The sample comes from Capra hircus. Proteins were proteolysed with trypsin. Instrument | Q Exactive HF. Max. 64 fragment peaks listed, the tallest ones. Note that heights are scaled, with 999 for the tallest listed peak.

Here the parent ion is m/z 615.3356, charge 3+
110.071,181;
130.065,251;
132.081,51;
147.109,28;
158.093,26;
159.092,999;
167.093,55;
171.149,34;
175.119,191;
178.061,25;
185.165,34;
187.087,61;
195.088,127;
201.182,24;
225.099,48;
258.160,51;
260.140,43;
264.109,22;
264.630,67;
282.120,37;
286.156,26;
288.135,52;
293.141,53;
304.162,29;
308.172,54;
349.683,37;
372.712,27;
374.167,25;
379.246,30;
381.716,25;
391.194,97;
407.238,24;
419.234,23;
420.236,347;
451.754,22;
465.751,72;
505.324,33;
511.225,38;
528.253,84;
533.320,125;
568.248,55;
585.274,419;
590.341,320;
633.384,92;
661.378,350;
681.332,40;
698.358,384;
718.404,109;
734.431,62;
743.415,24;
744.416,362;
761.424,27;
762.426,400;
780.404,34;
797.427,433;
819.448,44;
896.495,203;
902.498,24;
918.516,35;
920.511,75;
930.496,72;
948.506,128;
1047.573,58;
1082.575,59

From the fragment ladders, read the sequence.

The 3+ precursor at m/z 615.3356 corresponds to a neutral mass of 1842.985 Da.

For the y series, read from the C-terminus and start from water plus a proton (19.018):
y1 175.119: +156.101 = R
y2 304.162: +129.043 = E
y3 391.194: +87.032 = S
y4 528.253: +137.059 = H
y5 585.274: +57.021 = G
y6 698.358: +113.084 = L/I
y7 797.427: +99.069 = V
y8 896.495: +99.068 = V
y9 1082.575: +186.080 = W
Whole peptide (MH+) minus the last y ion: 761.42 = residues left unassigned

b fragments, read from the N-terminus, starting with one proton (1.007):
b1 420.236: +419.229 = D with the terminal +304.21
b2 533.320: +113.084 = L/I
b3 590.341: +57.021 = G
b4 661.378: +71.037 = A
b5 762.426: +101.048 = T
b6 948.506: +186.080 = W
b7 1047.573: +99.067 = V

For the matched peptide, [iTRAQ8plex]-DLGATWVVLGHSER, the calculated mass is 1842.990 Da. Caveat: nothing in these steps tells L from I.

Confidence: confident, 99%
Identified fragments: 159.092 [imm W], 797.427 [y7], 585.274 [y5], 762.426 [b5], 698.358 [y6], 744.416 [b5-H2O], 661.378 [b4], 420.236 [b1], 590.341 [b3], 896.495 [y8], 175.119 [y1], 110.071 [imm H], 948.506 [b6], 195.088 [GH internal], 533.320 [b2], 718.404 [b11-H2O^2], 391.194 [y3], 633.384 [a4], 528.253 [y4], 920.511 [a6], 930.496 [b6-H2O], 264.630 [y4^2], 734.431 [a5], 1082.575 [y9], 1047.573 [b7], 167.093 [GH-CO internal], 568.248 [y5-NH3], 308.172 [LGH internal], 293.141 [y5^2], 288.135 [TW internal], 258.160 [WV-CO internal], 225.099 [HS internal], 260.140 [TW-CO internal], 681.332 [y6-NH3], 511.225 [y4-NH3], 349.683 [y6^2], 282.120 [GHS internal], 780.404 [y7-NH3], 505.324 [a2], 304.162 [y2], 286.156 [WV internal], 158.093 [y1-NH3], 374.167 [y3-NH3], 407.238 [VLGH internal], 264.109 [GHS-H2O internal]